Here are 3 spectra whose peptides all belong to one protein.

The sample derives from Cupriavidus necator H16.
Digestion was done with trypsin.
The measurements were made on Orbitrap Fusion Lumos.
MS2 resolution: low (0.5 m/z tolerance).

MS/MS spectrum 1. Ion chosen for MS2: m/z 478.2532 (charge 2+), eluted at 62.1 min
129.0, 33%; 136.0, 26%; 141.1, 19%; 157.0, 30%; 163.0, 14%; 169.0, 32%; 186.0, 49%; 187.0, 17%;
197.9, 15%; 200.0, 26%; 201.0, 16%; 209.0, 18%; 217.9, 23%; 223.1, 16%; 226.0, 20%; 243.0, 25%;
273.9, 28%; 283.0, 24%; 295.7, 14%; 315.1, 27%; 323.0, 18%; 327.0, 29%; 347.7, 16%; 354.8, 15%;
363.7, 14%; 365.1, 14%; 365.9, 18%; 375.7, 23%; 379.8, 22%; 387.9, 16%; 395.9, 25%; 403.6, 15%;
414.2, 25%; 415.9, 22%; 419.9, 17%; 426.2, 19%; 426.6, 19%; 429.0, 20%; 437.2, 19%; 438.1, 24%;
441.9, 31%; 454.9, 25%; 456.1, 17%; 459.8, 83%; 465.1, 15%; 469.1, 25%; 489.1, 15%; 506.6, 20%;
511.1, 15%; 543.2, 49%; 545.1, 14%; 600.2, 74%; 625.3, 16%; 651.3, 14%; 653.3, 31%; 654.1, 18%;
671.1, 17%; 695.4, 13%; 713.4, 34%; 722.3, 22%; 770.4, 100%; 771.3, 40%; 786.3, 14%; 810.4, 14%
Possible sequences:
1. GQGLYYVR [high]
Fragment assignments: immonium Y = 136.0; y_1-H2O = 157.0; b_2-NH3 = 169.0; b_2 = 186.0; b_3-NH3 = 226.0; b_3 = 243.0; y_3 = 437.2; precursor-H2O 2+ = 469.1; y_4 = 600.2; y_5 = 713.4; y_6 = 770.4; y_6 iso1 = 771.3

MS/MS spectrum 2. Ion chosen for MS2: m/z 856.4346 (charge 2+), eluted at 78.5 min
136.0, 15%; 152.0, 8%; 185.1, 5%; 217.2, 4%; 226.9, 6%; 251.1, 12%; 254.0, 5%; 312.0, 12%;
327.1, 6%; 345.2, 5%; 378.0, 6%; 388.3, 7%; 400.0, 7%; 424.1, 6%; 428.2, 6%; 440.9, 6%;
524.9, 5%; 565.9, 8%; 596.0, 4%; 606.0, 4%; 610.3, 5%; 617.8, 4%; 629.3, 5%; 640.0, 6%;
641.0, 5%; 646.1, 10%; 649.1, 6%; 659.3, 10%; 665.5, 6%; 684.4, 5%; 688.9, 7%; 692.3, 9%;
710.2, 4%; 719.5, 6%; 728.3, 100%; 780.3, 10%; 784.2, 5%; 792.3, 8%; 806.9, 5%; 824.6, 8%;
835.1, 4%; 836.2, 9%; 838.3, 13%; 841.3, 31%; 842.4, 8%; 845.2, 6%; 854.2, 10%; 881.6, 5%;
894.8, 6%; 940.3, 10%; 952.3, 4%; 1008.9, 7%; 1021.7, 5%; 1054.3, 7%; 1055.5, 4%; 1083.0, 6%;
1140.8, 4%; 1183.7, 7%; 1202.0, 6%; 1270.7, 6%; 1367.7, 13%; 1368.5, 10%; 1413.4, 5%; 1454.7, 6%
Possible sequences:
1. EQSPSENVLPSAQGIR [high]
Fragment assignments: b_4-H2O = 424.1; b_6-H2O = 640.0; y_7 = 728.3; y_15 2+ = 792.3; y_8 = 841.3; y_8 iso1 = 842.4; b_8-NH3 = 854.2; y_9 = 940.3; y_11 = 1183.7; y_12 = 1270.7; y_13 = 1367.7; y_13 iso1 = 1368.5; y_14 = 1454.7

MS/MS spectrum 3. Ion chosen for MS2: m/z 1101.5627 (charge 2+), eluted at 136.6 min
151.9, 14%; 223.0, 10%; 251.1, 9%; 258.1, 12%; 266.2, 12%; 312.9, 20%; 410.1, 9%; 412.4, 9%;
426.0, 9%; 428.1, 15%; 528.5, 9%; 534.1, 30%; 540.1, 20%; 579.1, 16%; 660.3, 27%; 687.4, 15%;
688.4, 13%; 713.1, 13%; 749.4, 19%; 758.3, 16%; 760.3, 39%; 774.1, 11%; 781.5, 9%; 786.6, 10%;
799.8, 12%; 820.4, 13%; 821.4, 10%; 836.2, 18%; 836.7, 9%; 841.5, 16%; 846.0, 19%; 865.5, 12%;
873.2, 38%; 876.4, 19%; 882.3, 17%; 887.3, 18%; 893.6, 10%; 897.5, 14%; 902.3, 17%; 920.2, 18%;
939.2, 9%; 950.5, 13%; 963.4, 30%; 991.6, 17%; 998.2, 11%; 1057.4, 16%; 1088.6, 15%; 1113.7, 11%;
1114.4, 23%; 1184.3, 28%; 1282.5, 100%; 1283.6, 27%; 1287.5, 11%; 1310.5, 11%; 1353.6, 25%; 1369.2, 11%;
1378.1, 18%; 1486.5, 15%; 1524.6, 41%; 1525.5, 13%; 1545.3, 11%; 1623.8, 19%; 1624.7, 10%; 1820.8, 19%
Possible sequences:
1. SYLSQVNGAPALQLPEPFDR [high]
Fragment assignments: a_2 = 223.0; y_4 = 534.1; b_5 = 579.1; b_6-H2O = 660.3; y_6 = 760.3; y_7 = 873.2; y_16 2+ = 876.4; b_9-H2O = 902.3; b_9 or y_17 2+ = 920.2; y_9 = 1114.4; y_11 = 1282.5; y_11 iso1 = 1283.6; y_12 = 1353.6; y_14 = 1524.6; y_14 iso1 = 1525.5; y_15 = 1623.8; y_15 iso1 = 1624.7; y_17-H2O = 1820.8

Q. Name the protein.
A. Outer membrane protein assembly factor BamC (bamC, Q0KCC5).

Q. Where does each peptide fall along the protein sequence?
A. EQSPSENVLPSAQGIR (93-108), SYLSQVNGAPALQLPEPFDR (290-309), GQGLYYVR (331-338).

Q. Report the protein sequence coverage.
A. Coverage by residue: 44 of 408 (11%).